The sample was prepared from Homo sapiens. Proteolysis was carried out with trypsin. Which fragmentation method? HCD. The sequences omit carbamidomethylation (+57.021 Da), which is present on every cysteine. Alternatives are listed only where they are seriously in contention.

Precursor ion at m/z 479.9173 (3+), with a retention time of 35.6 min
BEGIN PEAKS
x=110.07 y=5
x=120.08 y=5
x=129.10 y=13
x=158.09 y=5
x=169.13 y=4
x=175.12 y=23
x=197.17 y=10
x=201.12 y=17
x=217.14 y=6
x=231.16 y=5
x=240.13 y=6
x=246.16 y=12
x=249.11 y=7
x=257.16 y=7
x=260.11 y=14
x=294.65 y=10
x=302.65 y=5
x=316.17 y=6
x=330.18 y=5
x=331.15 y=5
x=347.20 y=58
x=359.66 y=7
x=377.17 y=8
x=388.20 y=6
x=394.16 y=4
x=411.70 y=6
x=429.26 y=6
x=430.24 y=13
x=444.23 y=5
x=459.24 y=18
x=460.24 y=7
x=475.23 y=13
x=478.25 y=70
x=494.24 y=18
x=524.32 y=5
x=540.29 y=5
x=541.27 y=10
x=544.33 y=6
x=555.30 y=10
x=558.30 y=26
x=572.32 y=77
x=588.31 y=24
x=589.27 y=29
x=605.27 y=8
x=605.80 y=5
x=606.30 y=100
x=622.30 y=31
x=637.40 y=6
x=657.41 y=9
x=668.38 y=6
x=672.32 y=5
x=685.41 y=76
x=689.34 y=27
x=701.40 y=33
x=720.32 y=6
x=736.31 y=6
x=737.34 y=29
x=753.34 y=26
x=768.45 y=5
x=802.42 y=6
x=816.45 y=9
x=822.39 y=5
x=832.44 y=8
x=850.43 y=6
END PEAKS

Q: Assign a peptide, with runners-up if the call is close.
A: KQMALLM[Oxidation]QMTAR
Match probability: 0.85
Close rivals: KQMALLMQM[Oxidation]TAR [0.10]
The peaks do not settle the modification site.

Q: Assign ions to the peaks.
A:
- 175.12: y1
- 246.16: y2
- 347.20: y3
- 478.25: y4
- 606.30: y5
- 753.34: y6
- 377.17: y6 2+
- 257.16: b2
- 388.20: b3
- 459.24: b4
- 572.32: b5
- 685.41: b6
- 832.44: b7
- 158.09: y1-NH3
- 330.18: y3-NH3
- 460.24: y4-H2O
- 589.27: y5-NH3
- 294.65: y5-H2O 2+
- 689.34: y6-CH4SO
- 736.31: y6-NH3
- 802.42: y7-CH4SO
- 240.13: b2-NH3
- 555.30: b5-NH3
- 668.38: b6-NH3
- 768.45: b7-CH4SO
- 544.33: a5
- 657.41: a6
- 260.11: QM internal
- 316.17: MAL internal
- 331.15: QMA internal
- 429.26: MALL internal

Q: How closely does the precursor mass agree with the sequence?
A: With a calculated m/z of 479.9173, the error comes to -0.1 ppm.

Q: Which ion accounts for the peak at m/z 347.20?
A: m/z 347.20 is due to y3, that is, the last 3 residues (TAR), charge 1+.

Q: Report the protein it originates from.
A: Ankyrin repeat domain-containing protein 12 (ANKRD12, Q6UB98), residues 135 to 146.